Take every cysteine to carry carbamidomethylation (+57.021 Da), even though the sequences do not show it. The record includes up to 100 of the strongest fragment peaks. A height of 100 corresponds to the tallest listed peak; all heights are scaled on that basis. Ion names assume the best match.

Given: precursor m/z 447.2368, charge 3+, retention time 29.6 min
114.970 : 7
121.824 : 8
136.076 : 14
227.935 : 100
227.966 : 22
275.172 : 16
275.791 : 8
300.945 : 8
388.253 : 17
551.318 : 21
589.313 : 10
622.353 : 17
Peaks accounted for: y3 at 275.172, y4 at 388.253, y5 at 551.318, y6 at 622.353, b5 at 589.313, Imm-Y at 136.076
Peptide matches:
  M(+15.99)KEIAEAYLGAK (fairly high)
Theoretical neutral mass: 1338.6853 Da
Measured neutral mass: 1338.689 Da
Residues the ladder does not order: M1-A5, G10-K12

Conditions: Species listed for the study: Mus musculus and Heterocephalus glaber. Sample details: extract: in-gel tryptic digest. The peptides come from proteins digested with trypsin. Tandem mass spectra were obtained on Orbitrap Exploris 480 by means of HCD fragmentation.